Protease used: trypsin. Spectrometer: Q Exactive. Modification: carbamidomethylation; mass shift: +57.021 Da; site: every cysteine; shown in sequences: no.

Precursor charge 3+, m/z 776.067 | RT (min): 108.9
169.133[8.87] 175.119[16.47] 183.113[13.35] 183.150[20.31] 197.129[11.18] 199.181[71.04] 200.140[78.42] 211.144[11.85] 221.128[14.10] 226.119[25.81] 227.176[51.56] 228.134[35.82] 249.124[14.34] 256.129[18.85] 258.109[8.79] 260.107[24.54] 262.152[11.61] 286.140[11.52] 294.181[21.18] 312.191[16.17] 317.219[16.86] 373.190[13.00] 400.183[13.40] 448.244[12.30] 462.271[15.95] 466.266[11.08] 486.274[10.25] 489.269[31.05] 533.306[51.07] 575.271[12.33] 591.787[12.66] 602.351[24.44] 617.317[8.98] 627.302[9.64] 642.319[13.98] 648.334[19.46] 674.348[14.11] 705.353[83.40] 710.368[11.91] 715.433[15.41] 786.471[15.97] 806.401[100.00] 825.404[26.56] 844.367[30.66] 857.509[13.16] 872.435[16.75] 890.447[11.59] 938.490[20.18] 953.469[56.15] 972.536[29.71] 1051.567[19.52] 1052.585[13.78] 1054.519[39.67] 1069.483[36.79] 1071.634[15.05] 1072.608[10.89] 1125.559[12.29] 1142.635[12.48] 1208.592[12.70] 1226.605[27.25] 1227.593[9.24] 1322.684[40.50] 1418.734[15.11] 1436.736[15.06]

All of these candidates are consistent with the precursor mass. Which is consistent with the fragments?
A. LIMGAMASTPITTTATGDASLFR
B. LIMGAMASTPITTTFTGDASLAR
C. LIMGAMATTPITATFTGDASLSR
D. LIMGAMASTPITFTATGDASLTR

The answer is C, LIMGAMATTPITATFTGDASLSR. For the b and y ions, the match counts are 4 for A, 4 for B, 16 for C and 4 for D.

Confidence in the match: near certain
What each peak is:
175.119: y1
183.150: int PI-CO
199.181: a2
211.144: int PI
221.128: int TF-CO
227.176: b2
249.124: int TF
260.107: int MGA
262.152: y2
294.181: int TPI-H2O
312.191: int TPI
373.190: int IMGA
462.271: y4
486.274: b5
533.306: y5
617.317: b6
648.334: y6
705.353: y7
710.368: y14-NH3++
806.401: y8
872.435: b9-H2O
890.447: b9
953.469: y9
1054.519: y10
1125.559: y11
1208.592: y12-H2O
1226.605: y12
1418.734: y14-H2O
1436.736: y14